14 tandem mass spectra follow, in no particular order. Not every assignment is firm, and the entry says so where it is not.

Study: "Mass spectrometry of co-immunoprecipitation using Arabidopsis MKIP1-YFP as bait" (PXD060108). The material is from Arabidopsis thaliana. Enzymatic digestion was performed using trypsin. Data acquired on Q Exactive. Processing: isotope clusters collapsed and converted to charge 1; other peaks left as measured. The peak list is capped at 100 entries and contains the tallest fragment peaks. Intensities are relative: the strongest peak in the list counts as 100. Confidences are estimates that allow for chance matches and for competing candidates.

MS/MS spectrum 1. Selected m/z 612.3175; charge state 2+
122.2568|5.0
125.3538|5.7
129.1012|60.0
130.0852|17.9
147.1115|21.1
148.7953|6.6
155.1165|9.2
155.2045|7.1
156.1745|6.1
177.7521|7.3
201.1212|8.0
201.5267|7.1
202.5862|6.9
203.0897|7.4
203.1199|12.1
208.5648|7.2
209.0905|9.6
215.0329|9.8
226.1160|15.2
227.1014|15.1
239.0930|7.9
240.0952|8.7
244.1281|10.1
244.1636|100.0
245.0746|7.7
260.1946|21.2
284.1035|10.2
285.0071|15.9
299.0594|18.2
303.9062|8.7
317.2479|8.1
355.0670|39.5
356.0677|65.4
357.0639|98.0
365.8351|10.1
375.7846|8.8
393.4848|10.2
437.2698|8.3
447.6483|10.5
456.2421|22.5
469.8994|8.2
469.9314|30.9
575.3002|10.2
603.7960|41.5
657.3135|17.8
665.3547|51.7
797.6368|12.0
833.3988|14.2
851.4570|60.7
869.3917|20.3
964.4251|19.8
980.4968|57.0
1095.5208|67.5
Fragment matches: y1 +K (147.1115), y2 +L (260.1946), y5 +NYQ (665.3547), y7 +SV (851.4570), y8 +E (980.4968), y9 +D (1095.5208), b2 +KD (244.1281), b8 (964.4251), y1-H2O (129.1012), y1-NH3 (130.0852), b2-H2O (226.1160), b2-NH3 (227.1014), parent-NH3++ (603.7960)
Matches:
1) KDESVNYQLK (confidence 99%)

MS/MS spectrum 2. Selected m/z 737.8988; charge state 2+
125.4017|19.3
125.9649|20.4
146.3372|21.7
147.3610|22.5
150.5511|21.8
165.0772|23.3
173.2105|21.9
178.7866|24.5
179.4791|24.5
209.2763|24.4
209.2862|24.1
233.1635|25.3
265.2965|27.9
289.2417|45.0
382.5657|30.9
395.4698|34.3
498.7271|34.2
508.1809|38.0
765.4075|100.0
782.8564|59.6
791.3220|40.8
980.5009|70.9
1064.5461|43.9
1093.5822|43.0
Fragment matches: y7 (765.4075), y9 +NT (980.5009), y10 +L (1093.5822)
Matches:
1) GNPLLNTPTSFSVK (confidence 60%)

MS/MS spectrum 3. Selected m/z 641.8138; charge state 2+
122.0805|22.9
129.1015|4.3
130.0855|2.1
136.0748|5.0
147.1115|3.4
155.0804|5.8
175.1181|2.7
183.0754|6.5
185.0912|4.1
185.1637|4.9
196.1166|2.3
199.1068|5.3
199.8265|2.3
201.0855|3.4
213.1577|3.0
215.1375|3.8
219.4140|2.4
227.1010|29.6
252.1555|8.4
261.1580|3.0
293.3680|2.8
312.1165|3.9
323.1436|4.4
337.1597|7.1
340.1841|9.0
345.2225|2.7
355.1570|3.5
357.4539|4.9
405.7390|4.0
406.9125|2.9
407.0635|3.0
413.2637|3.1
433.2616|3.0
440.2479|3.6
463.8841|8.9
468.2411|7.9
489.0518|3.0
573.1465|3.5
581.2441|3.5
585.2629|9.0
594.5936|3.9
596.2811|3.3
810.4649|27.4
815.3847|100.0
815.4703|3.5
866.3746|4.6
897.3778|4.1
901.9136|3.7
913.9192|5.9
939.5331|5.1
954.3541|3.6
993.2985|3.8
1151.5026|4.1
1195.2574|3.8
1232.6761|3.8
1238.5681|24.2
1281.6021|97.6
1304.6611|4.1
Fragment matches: y1 +R (175.1181), y3 +LG (345.2225), y7 (815.3847), b4 (355.1570), b5 +I (468.2411), a5 (440.2479), internal PEI (340.1841)
Matches:
1) GAPEIPEEDLGR (confidence 70%)

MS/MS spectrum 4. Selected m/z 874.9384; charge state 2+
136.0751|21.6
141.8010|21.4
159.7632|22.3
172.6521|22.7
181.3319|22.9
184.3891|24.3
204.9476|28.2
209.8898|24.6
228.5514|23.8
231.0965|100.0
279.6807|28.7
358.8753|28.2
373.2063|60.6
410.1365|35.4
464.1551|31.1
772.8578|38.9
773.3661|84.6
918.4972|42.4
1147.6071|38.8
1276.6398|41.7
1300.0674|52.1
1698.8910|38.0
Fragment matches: y3 +PEK (373.2063), y8 (918.4972), y10 +TQ (1147.6071), y11 +E (1276.6398), b2 +TE (231.0965)
Matches:
1) TELEETQMIVTTPEK (confidence 90%)

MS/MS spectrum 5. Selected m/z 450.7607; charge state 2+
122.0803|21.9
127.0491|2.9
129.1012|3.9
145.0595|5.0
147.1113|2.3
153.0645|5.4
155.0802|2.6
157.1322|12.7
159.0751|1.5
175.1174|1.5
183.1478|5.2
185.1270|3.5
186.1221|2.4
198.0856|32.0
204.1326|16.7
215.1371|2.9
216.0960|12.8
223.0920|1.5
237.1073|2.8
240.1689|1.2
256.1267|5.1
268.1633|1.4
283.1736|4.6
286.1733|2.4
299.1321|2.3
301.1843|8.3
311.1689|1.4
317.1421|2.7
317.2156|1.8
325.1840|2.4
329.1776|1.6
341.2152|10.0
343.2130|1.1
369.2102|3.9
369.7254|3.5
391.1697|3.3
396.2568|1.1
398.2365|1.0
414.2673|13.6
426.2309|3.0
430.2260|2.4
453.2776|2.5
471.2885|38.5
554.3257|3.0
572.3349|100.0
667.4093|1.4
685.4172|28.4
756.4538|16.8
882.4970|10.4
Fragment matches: y1 +K (147.1113), y2 +G (204.1326), y3 +I (317.2156), y4 +P (414.2673), y5 +G (471.2885), y6 +T (572.3349), y7 +I (685.4172), y7++ (343.2130), y8 +A (756.4538), b2 +GS (145.0595), b3 +A (216.0960), b4 +I (329.1776), b5 +T (430.2260), y1-H2O (129.1012), y2-H2O (186.1221), y4-H2O (396.2568), y6-H2O (554.3257), y7-H2O (667.4093), y8-H2O++ (369.7254), b2-H2O (127.0491), b3-H2O (198.0856), b4-H2O (311.1689), a4 (301.1843), internal GP (155.0802), internal AI-CO (157.1322), internal SA (159.0751), internal AI (185.1270), internal IT (215.1371), internal TGP (256.1267), internal GPI (268.1633), internal AIT (286.1733), internal GPIG (325.1840), internal ITGP (369.2102)
Matches:
1) GSAITGPIGK (confidence 99%)

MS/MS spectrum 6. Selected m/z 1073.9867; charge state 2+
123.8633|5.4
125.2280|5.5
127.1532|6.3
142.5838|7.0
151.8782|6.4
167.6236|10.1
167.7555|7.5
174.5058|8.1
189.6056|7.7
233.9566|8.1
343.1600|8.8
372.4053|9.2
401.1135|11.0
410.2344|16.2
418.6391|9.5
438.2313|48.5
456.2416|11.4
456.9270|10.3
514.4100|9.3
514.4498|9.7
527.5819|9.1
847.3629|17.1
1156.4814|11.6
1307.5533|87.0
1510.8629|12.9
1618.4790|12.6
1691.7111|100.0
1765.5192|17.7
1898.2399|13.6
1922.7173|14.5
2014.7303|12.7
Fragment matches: y11 (847.3629), y15 (1307.5533), y19 (1691.7111), b4 (343.1600), b5 +L (456.2416), b5-H2O (438.2313)
Matches:
1) SPASLPDATPFTDGGGGGGGDTGR (confidence 60%)

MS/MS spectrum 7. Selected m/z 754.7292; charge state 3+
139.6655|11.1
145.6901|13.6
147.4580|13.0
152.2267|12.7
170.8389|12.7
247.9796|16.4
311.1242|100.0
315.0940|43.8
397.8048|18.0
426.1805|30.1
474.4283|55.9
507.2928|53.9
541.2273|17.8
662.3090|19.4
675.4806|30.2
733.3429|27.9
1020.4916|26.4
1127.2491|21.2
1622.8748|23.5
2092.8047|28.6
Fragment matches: y6 (662.3090), y7 +A (733.3429), y10 +SSL (1020.4916)
Matches:
1) EIMPILMSTLISSLASPSSER (confidence 60%)

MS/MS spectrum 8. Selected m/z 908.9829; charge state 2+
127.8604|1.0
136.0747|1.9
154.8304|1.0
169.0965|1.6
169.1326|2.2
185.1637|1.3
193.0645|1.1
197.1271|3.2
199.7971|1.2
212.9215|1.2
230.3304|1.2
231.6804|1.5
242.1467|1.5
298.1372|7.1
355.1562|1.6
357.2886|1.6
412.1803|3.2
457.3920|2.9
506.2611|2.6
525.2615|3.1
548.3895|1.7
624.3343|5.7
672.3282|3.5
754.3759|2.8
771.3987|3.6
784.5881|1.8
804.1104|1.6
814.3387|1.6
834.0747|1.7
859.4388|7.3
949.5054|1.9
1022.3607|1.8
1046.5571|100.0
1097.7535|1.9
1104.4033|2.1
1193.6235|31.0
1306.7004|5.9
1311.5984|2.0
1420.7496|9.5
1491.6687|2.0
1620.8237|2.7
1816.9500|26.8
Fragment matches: y8 (949.5054), y9 +P (1046.5571), y10 +F (1193.6235), y11 +L (1306.7004), y12 +N (1420.7496), y14 +AE (1620.8237), y15++ +P (859.4388), b2 +VP (197.1271), b6 (624.3343), b7 +F (771.3987), b7-NH3 (754.3759), a2 (169.1326), parent (1816.9500), internal PA (169.0965), internal LQ (242.1467), internal PAE (298.1372), internal PAEN (412.1803), internal PAENL (525.2615), internal PAENLF (672.3282)
Matches:
1) VPAENLFPLQAVEFSR (confidence 90%)

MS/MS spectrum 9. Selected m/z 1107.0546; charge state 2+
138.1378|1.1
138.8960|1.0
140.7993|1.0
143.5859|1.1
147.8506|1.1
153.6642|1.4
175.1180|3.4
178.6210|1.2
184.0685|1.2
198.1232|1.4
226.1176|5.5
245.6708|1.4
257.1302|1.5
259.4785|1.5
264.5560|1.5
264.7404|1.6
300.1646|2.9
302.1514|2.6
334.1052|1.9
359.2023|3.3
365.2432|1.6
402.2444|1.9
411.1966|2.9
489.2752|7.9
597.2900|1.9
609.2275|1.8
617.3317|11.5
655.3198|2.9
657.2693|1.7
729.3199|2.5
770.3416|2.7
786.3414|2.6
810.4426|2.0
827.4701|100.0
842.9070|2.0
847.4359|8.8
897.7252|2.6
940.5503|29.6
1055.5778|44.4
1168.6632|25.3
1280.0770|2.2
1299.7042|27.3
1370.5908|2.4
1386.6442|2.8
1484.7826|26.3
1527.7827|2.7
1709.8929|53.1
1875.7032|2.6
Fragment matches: y1 +R (175.1180), y3 +NL (402.2444), y4 +S (489.2752), y5 +Q (617.3317), y7 +PI (827.4701), y8 +L (940.5503), y9 +D (1055.5778), y10 +I (1168.6632), y11 +M (1299.7042), y13 +GQ (1484.7826), y15 +PQ (1709.8929), b3 +GLM (302.1514), b7 (729.3199), b8 +G (786.3414), b13 (1386.6442), y7-NH3 (810.4426), internal PQ-CO (198.1232), internal PQ (226.1176), internal MSD (334.1052), internal PQGQ (411.1966), internal PQGQMI (655.3198)
Matches:
1) GLMSDPQGQMIDLPIQSNLR (confidence 99%)

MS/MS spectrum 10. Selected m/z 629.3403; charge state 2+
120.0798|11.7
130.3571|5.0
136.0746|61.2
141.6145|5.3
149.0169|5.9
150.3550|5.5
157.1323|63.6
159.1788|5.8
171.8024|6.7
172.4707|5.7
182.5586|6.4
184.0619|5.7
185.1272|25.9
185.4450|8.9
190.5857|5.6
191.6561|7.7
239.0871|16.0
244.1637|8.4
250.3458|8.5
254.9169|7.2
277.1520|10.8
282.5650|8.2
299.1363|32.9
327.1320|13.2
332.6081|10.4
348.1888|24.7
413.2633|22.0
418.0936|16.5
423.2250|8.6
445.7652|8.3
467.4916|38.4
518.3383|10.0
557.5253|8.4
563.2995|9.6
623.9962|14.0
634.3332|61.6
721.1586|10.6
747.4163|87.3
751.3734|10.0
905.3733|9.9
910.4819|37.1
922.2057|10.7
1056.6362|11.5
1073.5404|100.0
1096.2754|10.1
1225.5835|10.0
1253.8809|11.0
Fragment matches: y5 (563.2995), y6 +A (634.3332), y7 +L (747.4163), y8 +Y (910.4819), y9 +Y (1073.5404), b2 +AI (185.1272), b3 +Y (348.1888), a2 (157.1323), internal IY (277.1520), internal YY-CO (299.1363), internal YY (327.1320), immonium Y (136.0746)
Matches:
1) AIYYLATDSLK (confidence 99%)

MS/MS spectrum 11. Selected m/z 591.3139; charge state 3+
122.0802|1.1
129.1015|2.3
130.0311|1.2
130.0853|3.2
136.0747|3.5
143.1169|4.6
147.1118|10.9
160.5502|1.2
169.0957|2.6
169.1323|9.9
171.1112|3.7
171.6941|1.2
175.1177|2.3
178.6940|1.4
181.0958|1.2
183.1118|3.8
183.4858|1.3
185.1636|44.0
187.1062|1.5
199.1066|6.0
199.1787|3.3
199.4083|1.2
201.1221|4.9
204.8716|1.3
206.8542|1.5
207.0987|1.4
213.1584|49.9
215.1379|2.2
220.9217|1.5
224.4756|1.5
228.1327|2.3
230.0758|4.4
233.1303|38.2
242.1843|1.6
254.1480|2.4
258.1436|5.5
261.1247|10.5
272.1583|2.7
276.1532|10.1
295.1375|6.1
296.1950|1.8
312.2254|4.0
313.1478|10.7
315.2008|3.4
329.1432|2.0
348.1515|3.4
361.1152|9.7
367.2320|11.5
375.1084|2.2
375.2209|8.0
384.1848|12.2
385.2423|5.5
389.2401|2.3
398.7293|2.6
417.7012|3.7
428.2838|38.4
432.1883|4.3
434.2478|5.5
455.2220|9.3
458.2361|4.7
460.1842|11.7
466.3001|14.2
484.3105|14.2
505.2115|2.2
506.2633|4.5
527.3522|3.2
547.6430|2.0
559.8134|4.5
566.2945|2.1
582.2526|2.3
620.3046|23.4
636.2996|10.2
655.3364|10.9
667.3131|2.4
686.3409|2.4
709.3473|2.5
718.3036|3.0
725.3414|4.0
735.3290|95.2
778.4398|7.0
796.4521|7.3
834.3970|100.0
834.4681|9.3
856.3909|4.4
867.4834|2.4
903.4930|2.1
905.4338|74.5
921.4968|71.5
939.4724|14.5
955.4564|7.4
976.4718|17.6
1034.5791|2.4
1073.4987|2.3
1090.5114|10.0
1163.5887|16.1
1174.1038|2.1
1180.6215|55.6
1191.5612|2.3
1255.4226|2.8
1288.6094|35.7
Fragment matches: y1 +K (147.1118), y2 +E (276.1532), y3 +V (375.2209), y4 +M (506.2633), y5 +N (620.3046), y6 +D (735.3290), y7 +V (834.3970), y7++ (417.7012), y8 +A (905.4338), y9 +A (976.4718), y10 +N (1090.5114), y11 +T (1191.5612), y12 +P (1288.6094), b2 +VL (213.1584), b3 +V (312.2254), b5 +TA (484.3105), b8 +PTN (796.4521), b9 +A (867.4834), y1-H2O (129.1015), y1-NH3 (130.0853), y2-H2O (258.1436), y6-NH3 (718.3036), y12-NH3++ (636.2996), b5-H2O (466.3001), b8-H2O (778.4398), b10-NH3 (921.4968), a2 (185.1636), internal AV-CO (143.1169), internal AP (169.0957), internal AV (171.1112), internal PT-H2O (181.0958), internal VT-H2O (183.1118), internal PT (199.1066), internal VT (201.1221), internal DN (230.0758), internal VTA-H2O (254.1480), internal VTA (272.1583), internal PTN-H2O (295.1375), internal PTN (313.1478), internal VDN (329.1432), internal DNM (361.1152), internal APTN (384.1848), internal LVTA (385.2423), internal PTNAA (455.2220), internal VDNM (460.1842)
Matches:
1) VLVTAPTNAAVDNMVEK (confidence 99%)

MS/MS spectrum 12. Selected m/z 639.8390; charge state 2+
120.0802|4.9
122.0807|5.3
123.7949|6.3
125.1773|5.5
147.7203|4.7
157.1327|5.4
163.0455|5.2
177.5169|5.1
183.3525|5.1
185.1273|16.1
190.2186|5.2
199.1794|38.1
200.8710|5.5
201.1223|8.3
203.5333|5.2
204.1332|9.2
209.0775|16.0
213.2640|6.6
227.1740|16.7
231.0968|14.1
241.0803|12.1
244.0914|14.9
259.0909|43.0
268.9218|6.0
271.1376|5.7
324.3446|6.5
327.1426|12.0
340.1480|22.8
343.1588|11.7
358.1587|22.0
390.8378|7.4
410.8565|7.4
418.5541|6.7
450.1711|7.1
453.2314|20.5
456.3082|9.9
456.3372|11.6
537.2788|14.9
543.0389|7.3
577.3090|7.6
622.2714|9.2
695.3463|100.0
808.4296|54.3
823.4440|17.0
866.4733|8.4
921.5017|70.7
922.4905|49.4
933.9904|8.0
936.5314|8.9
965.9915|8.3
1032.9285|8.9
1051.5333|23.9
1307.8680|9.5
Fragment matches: y2 +GK (204.1332), y4 +WF (537.2788), y6 +GT (695.3463), y7 +I (808.4296), b2 +EE (259.0909), b3 +V (358.1587), b2-H2O (241.0803), b3-H2O (340.1480), b4-H2O (453.2314), a2 (231.0968), internal LI-CO (199.1794), internal LI (227.1740), immonium F (120.0802)
Matches:
1) EEVLIGTWFGK (confidence 99%)

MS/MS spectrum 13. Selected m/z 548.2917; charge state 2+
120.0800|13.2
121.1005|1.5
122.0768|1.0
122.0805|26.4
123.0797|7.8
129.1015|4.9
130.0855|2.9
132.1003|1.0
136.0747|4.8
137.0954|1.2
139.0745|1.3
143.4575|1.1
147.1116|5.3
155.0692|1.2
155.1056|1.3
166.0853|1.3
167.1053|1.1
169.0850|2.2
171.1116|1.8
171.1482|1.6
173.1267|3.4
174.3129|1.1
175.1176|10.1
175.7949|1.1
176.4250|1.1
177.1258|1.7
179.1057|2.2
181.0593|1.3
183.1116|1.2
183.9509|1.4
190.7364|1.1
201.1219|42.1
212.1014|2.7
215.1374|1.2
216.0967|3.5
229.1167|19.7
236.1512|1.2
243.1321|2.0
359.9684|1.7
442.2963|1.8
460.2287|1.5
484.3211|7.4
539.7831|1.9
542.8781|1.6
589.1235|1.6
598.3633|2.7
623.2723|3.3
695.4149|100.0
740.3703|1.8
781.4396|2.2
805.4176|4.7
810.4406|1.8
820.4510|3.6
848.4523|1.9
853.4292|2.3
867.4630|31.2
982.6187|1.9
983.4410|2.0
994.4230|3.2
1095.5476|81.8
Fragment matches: y1 +R (175.1176), y4 +PLV (484.3211), y5 +N (598.3633), y6 +P (695.4149), y7 +D (810.4406), y8 +G (867.4630), b2 +DL (229.1167), a2 (201.1219), internal LG (171.1116), internal PN (212.1014)
Matches:
1) DLGDPNPLVR (confidence 99%)

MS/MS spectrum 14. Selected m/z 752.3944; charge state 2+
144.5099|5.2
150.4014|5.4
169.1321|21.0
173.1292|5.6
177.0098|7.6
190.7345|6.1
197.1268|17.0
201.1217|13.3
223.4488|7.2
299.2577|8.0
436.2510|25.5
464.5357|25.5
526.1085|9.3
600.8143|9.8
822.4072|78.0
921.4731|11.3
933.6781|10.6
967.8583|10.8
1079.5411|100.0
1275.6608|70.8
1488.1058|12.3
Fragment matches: y7 (822.4072), y8 +V (921.4731), y10 +GT (1079.5411), y12 +PV (1275.6608), a2 (201.1217), internal VP-CO (169.1321), internal VP (197.1268)
Matches:
1) EVPVGTVSVYNSPR (confidence 90%)